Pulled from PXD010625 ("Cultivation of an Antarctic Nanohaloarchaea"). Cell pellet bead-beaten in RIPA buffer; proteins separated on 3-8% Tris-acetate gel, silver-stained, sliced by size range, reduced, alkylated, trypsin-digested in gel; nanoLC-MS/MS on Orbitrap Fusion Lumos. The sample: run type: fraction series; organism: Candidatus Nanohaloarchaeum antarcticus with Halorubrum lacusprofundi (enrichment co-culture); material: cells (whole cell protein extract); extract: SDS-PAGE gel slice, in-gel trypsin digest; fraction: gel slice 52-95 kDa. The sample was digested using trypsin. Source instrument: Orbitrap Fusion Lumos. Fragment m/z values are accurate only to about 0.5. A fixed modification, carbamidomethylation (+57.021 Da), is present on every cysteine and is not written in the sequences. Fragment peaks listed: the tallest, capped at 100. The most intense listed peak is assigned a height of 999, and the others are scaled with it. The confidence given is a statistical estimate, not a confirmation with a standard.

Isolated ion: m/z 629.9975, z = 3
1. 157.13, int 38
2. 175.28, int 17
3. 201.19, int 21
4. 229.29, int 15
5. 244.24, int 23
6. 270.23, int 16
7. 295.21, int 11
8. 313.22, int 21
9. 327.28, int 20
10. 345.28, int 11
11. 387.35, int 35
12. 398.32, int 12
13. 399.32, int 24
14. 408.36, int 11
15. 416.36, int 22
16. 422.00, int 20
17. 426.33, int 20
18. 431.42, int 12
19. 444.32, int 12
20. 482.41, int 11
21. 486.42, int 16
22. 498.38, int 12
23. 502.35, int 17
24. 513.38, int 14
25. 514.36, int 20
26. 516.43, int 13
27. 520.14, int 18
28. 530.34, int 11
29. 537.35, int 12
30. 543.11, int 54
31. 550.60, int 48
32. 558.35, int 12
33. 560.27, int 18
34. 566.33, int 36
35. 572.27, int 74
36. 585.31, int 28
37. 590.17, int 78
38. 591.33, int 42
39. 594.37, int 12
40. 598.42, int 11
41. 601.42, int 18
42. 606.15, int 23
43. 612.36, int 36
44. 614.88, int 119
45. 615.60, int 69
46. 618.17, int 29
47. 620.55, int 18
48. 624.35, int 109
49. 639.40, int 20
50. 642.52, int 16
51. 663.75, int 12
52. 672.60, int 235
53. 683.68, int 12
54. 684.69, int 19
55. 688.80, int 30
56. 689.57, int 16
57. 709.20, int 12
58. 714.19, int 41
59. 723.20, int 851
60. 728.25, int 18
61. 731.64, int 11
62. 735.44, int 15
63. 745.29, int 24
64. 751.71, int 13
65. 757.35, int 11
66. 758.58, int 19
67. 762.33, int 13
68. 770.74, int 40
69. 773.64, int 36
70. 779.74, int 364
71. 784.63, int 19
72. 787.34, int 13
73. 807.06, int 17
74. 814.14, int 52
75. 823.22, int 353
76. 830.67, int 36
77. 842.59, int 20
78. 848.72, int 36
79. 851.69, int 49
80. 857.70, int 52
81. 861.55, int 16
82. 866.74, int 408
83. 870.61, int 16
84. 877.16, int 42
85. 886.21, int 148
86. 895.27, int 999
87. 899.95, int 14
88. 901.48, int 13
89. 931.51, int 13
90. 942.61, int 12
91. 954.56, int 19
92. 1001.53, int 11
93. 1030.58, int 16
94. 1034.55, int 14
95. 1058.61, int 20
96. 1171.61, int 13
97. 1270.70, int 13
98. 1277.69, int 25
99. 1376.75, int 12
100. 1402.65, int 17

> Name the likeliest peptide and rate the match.
* VGSSLTDEQEAIRDLVR	firm

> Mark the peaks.
b3 at 244.24 | b4-H2O at 313.22 | y3 at 387.35 | y7^2 at 422.00 | y10^2 at 614.88 | precursor-H2O^3 at 624.35 | y11^2 at 672.60 | y12^2 at 723.20 | y13^2 at 779.74 | y14^2 at 823.22 | y15^2 at 866.74 | y16-H2O^2 at 886.21 | y16^2 at 895.27